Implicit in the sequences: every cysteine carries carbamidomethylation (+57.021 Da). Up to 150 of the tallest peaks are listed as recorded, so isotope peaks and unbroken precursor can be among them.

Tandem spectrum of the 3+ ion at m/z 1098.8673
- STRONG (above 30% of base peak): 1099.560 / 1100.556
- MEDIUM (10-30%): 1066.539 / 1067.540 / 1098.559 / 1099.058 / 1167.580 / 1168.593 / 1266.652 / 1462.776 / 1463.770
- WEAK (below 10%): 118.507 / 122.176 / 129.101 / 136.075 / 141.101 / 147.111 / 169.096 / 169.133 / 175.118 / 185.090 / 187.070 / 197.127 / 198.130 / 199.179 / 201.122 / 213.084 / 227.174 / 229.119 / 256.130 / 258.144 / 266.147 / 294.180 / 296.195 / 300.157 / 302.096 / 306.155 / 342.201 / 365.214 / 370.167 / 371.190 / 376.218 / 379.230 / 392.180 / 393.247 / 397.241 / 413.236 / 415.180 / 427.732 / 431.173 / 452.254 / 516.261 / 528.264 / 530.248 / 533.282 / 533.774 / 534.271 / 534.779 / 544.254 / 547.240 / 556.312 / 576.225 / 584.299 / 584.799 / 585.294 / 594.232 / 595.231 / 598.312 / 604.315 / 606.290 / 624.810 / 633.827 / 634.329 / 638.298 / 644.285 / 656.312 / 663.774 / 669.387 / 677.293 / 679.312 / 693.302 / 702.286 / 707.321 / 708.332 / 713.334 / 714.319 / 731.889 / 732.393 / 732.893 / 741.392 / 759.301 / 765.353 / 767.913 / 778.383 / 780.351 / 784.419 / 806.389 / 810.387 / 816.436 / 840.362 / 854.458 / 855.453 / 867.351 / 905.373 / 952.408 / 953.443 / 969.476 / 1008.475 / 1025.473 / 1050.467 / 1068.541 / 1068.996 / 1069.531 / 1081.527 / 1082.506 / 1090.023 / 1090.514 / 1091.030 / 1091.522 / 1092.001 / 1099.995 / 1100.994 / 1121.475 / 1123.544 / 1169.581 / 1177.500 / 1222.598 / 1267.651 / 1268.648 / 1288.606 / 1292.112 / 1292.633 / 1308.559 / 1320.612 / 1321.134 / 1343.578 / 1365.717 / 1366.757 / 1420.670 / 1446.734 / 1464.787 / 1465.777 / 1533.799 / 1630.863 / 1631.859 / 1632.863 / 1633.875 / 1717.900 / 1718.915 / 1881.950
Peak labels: y1 (175.118), y2 (306.155), y4 (533.282), y5 (604.315), y6 (741.392), y6 2+ (371.190), y7 (854.458), y7 2+ (427.732), y8 (969.476), y9 (1066.539), y9 2+ (533.774), y10 (1167.580), y10 2+ (584.299), y11 (1266.652), y11 2+ (633.827), y12 (1365.717), y13 (1462.776), y13 2+ (731.889), y14 (1533.799), y15 (1630.863), y16 (1717.900), b2 (227.174), b3 (342.201), b4 (413.236), b5 (528.264), b6 (656.312), b7 (713.334), b8 (810.387), b10 (1025.473), b11 (1082.506), b14 (1343.578), y4-NH3 (516.261), y20-H2O 2+ (1069.531), b6-H2O (638.298), a2 (199.179), PA-CO internal (141.101), PA internal (169.096), PV-CO internal (169.133), SP internal (185.090), DA internal (187.070), PV internal (197.127), VT internal (201.122), PD internal (213.084), LD internal (229.119), PAP internal (266.147), PVV internal (296.195), DAD internal (302.096), PAPV internal (365.214), GPNT internal (370.167), PVVT internal (397.241), LDAD internal (415.180), Imm-Y (136.075), PV internal iso1 (198.130), y9 2+ iso1 (534.271), y10 2+ iso1 (584.799), y11 2+ iso1 (634.329), y13 2+ iso1 (732.393), y13 2+ iso2 (732.893), y9 iso1 (1067.540), y9 iso2 (1068.541), y10 iso1 (1168.593), y11 iso1 (1267.651), y11 iso2 (1268.648), y13 iso1 (1463.770), y15 iso1 (1631.859), y15 iso2 (1632.863), y15 iso3 (1633.875), y16 iso1 (1718.915)
Proposed sequence: LLDADQGPNTGGM[Oxidation]GAYSPAPVVTPDIHAQVMR
Match probability: 99%
Molecular formula: C141H224N40O47S2; Calculated monoisotopic mass: 3293.5809 Da; Mass error: -0.3 ppm; Intensity explained: 48%; Bonds covered: 25 of 31; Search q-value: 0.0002; Neutral mass: 3293.580 Da; Residues whose order the peaks leave open: N9-T10, G12-G14, A15-Y16, Q29-V30

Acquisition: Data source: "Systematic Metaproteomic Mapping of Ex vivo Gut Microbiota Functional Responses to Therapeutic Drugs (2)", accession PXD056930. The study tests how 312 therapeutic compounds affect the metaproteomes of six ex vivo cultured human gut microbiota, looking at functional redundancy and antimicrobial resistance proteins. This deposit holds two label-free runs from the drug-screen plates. Conditions of this sample: organism: human gut metagenome; material: feces (ex vivo cultured gut microbiota). Digested with trypsin. These are HCD spectra acquired on Orbitrap Exploris 480.